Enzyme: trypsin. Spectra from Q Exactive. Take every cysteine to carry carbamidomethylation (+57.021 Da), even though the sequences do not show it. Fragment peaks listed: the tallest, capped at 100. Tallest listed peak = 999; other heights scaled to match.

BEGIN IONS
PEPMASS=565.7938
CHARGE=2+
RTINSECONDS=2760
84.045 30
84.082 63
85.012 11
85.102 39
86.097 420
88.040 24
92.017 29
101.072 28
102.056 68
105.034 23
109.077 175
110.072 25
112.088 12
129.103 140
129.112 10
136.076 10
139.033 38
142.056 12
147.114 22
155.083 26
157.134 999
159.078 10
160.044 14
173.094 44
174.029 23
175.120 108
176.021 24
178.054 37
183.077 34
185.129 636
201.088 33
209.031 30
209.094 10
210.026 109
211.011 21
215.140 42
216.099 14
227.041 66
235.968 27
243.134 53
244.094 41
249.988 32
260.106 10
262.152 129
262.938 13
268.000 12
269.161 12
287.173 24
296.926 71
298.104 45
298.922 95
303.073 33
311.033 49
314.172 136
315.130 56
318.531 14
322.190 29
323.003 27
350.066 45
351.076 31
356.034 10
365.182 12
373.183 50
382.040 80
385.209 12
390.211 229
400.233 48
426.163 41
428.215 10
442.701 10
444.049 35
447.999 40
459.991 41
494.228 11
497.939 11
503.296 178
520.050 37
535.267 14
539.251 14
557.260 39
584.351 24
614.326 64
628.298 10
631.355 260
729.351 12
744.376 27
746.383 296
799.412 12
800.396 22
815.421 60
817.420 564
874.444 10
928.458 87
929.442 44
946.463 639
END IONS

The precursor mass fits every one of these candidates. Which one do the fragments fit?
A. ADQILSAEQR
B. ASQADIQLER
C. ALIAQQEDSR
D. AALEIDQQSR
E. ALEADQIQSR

Selected: E, ALEADQIQSR.

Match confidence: very strong, 99%
Peak annotations: 175.12 is y1, 262.15 is y2, 390.21 is y3, 503.30 is y4, 631.36 is y5, 746.38 is y6, 817.42 is y7, 946.46 is y8, 185.13 is b2, 314.17 is b3, 385.21 is b4, 628.30 is b6, 373.18 is y3-NH3, 614.33 is y5-NH3, 729.35 is y6-NH3, 365.18 is y6-NH3^2, 799.41 is y7-H2O, 800.40 is y7-NH3, 928.46 is y8-H2O, 929.44 is y8-NH3, 157.13 is a2, 173.09 is internal EA-CO, 183.08 is internal EA-H2O, 201.09 is internal EA, 215.14 is internal LE-CO, 243.13 is internal LE, 244.09 is internal DQ, 315.13 is internal ADQ, 428.22 is internal ADQI, 84.05 is imm(E-H2O), 86.10 is imm(L/I), 88.04 is imm(D), 101.07 is imm(Q), 102.06 is imm(E), 112.09 is imm(R-NH3)
Likely also present: GTGVACAIPQR (2+), giving 159.08 is b2, 216.10 is b3, 400.23 is y3, 584.35 is y5, 815.42 is y7